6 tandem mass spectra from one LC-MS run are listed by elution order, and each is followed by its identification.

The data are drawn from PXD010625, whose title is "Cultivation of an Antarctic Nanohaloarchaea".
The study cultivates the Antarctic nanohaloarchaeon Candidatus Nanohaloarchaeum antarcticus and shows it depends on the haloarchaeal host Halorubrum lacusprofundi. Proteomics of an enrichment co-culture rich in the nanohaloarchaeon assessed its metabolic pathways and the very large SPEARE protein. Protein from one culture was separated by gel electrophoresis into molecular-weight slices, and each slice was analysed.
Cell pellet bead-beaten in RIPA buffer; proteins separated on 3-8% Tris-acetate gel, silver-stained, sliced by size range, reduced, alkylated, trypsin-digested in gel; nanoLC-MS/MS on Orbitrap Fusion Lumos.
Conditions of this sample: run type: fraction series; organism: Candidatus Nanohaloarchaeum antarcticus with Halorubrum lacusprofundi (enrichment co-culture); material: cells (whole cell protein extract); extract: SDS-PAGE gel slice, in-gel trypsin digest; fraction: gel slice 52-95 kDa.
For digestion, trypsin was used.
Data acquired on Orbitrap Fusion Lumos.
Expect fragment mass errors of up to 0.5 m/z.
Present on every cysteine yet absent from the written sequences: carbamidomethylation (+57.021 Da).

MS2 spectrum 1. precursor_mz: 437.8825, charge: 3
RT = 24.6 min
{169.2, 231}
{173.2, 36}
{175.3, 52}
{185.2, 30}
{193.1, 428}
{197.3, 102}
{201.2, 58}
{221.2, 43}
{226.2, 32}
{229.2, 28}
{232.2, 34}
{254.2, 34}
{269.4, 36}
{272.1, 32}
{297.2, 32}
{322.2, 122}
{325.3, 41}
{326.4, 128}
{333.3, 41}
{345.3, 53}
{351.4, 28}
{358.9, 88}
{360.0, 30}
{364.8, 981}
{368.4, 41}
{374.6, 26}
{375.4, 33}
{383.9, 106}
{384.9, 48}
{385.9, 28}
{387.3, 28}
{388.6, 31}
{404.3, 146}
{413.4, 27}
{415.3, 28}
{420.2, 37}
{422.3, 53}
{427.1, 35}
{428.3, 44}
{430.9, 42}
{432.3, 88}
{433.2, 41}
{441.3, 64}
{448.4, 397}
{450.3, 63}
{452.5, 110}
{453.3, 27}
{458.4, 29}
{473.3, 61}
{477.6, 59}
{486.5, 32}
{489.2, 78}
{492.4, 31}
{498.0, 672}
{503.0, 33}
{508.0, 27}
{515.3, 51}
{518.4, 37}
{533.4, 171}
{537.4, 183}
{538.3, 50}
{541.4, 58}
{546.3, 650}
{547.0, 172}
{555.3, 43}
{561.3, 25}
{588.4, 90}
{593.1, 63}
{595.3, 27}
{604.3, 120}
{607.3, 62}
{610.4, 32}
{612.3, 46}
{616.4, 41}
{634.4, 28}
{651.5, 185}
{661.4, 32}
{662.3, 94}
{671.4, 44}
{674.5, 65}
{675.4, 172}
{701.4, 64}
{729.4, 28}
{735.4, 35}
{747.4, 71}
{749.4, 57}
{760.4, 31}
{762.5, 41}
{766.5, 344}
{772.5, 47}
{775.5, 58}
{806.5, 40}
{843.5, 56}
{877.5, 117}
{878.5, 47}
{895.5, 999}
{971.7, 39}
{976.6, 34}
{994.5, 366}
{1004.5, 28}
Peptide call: GYPVEDNSKFR
How sure: very strong, 99%
Also possible: none in contention
Observed mass: 1310.626 Da; Residues the ladder does not order: G1-Y2
Peak annotations:
175.3 → y1
322.2 → y2
450.3 → y3
537.4 → y4
651.5 → y5
326.4 → y5++
766.5 → y6
383.9 → y6++
895.5 → y7
448.4 → y7++
994.5 → y8
498.0 → y8++
364.8 → y9+++
221.2 → b2
661.4 → b6
877.5 → y7-H2O
193.1 → a2
546.3 → b5 or y9++
538.3 → y4 M+1

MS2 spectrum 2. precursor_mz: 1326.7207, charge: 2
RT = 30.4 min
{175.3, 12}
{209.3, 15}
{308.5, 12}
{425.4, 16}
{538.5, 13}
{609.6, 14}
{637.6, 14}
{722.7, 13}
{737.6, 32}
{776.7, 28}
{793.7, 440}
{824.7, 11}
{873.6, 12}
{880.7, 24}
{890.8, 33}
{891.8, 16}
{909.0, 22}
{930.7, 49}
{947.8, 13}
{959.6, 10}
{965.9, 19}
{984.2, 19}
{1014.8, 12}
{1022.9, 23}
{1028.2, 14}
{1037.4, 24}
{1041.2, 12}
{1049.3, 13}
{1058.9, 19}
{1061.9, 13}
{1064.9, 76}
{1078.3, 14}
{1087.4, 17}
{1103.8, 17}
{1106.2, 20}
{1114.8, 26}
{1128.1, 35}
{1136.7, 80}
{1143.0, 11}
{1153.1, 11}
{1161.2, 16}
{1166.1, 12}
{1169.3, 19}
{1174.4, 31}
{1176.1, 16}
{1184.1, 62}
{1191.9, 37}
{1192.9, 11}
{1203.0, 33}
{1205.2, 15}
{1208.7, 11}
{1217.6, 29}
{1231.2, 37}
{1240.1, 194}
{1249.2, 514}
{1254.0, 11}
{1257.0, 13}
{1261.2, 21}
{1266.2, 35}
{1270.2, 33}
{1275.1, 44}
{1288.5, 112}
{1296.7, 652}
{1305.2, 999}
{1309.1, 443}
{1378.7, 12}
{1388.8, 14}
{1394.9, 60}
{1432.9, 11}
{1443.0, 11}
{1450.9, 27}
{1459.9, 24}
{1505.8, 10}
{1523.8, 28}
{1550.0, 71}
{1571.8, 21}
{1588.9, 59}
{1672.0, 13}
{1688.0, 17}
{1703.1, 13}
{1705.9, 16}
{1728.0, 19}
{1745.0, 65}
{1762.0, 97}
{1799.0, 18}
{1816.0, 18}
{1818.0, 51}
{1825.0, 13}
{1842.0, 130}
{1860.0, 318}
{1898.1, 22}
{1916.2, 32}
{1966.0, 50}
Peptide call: GGHEVTRPIRVEGAEVGDAIAIHIR
How sure: very strong, 99%
Also possible: none in contention
Observed mass: 2651.427 Da; Residues the ladder does not order: G1-E4, V5-R7, P8-R10, E12-A14, V16-G17, A19-I22, H23-I24
Peak annotations:
175.3 → y1
793.7 → y7
1064.9 → y10
1450.9 → y14
1550.0 → y15
1916.2 → y18
1136.7 → y21++
737.6 → b7
1459.9 → b14
1588.9 → b15
1745.0 → b17
1860.0 → b18
1114.8 → b22++
1240.1 → b24++
776.7 → y7-NH3
1898.1 → y18-H2O
1571.8 → b15-NH3
1842.0 → b18-H2O

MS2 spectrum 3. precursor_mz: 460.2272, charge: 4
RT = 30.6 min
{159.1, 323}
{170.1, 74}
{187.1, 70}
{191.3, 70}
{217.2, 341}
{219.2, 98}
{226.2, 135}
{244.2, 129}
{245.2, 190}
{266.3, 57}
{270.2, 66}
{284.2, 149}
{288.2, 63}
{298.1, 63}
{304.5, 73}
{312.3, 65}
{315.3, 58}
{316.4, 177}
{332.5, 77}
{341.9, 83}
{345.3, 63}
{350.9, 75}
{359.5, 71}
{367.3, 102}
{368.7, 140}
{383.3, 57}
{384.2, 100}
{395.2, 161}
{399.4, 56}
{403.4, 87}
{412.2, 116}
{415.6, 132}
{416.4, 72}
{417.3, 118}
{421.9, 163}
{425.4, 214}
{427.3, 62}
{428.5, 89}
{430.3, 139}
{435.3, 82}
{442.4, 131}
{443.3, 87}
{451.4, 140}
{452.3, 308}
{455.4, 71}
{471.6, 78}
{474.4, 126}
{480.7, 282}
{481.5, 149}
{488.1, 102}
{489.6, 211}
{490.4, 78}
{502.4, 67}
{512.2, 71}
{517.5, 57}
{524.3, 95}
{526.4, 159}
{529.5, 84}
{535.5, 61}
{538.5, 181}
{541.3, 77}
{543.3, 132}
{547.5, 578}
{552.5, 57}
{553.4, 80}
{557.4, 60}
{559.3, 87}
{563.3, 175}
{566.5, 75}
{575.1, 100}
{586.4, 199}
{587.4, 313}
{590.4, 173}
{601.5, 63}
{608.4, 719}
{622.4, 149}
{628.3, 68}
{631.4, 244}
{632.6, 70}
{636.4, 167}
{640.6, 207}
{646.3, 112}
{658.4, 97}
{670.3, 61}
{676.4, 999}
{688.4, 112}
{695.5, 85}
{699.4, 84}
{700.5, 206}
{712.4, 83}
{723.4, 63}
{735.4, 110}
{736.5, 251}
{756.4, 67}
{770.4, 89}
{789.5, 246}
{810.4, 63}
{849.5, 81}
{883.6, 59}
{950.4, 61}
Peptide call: ENWEWDEIKPQVHK
How sure: very strong, 99%
Also possible: none in contention
Observed mass: 1836.880 Da; Residues the ladder does not order: E1-N2, D6-E7, P10-Q11, H13-K14
Peak annotations:
284.2 → y2
383.3 → y3
608.4 → y5
736.5 → y6
849.5 → y7
425.4 → y7++
547.5 → y9++
640.6 → y10++
244.2 → b2
430.3 → b3
559.3 → b4
590.4 → y5-H2O
412.2 → b3-H2O
159.1 → imm(W)

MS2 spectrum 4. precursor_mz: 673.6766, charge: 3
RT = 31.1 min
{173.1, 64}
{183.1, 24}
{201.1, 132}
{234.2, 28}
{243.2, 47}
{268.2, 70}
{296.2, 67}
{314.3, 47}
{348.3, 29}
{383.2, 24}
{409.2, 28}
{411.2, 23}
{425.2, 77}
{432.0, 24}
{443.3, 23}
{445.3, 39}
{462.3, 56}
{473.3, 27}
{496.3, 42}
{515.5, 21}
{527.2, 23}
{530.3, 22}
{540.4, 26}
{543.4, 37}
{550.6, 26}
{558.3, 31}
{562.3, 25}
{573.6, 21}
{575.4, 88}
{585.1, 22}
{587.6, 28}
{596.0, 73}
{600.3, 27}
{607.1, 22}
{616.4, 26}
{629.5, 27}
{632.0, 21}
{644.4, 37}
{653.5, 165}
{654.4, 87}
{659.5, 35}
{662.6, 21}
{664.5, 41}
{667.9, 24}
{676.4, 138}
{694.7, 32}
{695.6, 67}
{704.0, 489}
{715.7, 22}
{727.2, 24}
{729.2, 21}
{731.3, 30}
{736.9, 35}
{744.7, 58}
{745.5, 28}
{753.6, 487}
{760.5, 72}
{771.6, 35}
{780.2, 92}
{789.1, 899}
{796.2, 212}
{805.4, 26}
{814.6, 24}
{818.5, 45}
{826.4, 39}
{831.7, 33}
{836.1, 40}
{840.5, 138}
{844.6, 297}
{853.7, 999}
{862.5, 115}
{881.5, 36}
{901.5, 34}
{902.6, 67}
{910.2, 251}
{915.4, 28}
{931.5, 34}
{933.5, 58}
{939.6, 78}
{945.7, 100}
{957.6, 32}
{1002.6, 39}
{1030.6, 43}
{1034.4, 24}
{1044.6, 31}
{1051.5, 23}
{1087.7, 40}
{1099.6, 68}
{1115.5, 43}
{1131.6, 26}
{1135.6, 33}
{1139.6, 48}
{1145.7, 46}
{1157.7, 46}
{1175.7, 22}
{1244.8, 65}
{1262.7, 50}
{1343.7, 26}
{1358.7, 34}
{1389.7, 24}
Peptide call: EAIEAVTDRTAWTLNNSK
How sure: very strong, 99%
Also possible: none in contention
Observed mass: 2018.008 Da; Residues the ladder does not order: R9-T10, S17-K18
Peak annotations:
234.2 → y2
348.3 → y3
462.3 → y4
575.4 → y5
676.4 → y6
862.5 → y7
933.5 → y8
596.0 → y10++
653.5 → y11++
704.0 → y12++
753.6 → y13++
789.1 → y14++
853.7 → y15++
910.2 → y16++
945.7 → y17++
201.1 → b2
314.3 → b3
443.3 → b4
1157.7 → b11
1343.7 → b12
296.2 → b3-H2O
496.3 → b5-H2O
844.6 → y15-H2O++ or y7-H2O

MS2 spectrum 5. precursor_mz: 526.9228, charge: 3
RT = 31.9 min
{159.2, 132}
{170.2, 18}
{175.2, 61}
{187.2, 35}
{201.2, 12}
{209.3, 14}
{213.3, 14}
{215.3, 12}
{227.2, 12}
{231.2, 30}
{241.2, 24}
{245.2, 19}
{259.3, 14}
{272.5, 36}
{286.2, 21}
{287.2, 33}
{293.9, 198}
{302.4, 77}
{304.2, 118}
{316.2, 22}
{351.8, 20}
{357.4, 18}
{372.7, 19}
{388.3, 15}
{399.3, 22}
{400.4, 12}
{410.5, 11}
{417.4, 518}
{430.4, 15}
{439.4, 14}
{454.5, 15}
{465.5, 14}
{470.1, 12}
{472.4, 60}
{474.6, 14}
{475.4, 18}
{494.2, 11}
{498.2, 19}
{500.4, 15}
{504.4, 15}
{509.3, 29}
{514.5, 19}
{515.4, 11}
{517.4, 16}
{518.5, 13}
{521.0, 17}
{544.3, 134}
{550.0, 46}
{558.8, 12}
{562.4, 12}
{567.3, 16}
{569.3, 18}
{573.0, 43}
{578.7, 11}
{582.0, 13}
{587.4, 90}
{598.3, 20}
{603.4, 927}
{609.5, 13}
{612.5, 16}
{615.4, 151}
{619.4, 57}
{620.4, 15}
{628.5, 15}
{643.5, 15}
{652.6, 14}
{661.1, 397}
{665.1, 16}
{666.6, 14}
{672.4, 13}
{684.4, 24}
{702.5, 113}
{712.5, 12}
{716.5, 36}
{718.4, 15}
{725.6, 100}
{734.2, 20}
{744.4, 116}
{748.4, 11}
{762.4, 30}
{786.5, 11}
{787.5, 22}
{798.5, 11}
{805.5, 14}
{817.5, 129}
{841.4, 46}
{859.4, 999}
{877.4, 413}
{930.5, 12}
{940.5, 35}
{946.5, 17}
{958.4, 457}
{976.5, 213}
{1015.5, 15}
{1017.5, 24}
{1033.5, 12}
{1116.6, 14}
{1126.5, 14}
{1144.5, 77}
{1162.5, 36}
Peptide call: EEFRAEDVWIER
How sure: very strong, 99%
Also possible: none in contention
Observed mass: 1577.747 Da; Residues the ladder does not order: A5-E6
Peak annotations:
175.2 → y1
304.2 → y2
417.4 → y3
603.4 → y4
302.4 → y4++
702.5 → y5
351.8 → y5++
817.5 → y6
1017.5 → y8
509.3 → y8++
587.4 → y9++
661.1 → y10++
725.6 → y11++
762.4 → b6
877.4 → b7
976.5 → b8
1162.5 → b9
286.2 → y2-H2O
287.2 → y2-NH3
399.3 → y3-H2O
684.4 → y5-H2O
716.5 → y11-H2O++
241.2 → b2-H2O
544.3 → b4-H2O
615.4 → b5-H2O
744.4 → b6-H2O
859.4 → b7-H2O
1144.5 → b9-H2O
231.2 → a2
159.2 → imm(W)

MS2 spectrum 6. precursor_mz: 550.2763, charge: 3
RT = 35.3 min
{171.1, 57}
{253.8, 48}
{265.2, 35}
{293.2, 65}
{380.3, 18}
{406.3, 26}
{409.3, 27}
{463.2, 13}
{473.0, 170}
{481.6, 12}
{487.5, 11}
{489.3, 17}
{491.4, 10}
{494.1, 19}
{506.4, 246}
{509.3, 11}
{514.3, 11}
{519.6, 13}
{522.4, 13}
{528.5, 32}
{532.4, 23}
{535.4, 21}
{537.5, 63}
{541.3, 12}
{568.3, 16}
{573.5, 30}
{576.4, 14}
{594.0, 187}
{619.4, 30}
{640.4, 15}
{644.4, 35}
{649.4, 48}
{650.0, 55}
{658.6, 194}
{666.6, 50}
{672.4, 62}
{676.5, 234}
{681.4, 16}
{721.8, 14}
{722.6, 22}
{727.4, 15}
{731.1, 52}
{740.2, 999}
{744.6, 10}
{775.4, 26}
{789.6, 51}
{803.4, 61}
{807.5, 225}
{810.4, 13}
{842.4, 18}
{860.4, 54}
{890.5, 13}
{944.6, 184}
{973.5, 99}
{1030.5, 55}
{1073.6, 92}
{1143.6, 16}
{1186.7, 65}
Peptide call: AVYELEHMGLPFSR
How sure: very strong, 99%
Also possible: none in contention
Observed mass: 1647.807 Da; Residues the ladder does not order: F12-R14
Peak annotations:
409.3 → y3
506.4 → y4
253.8 → y4++
619.4 → y5
676.5 → y6
807.5 → y7
944.6 → y8
473.0 → y8++
1073.6 → y9
537.5 → y9++
1186.7 → y10
594.0 → y10++
658.6 → y11++
740.2 → y12++
789.6 → y13++
171.1 → b2
576.4 → b5
842.4 → b7
973.5 → b8
1030.5 → b9
1143.6 → b10
649.4 → y11-H2O++
731.1 → y12-H2O++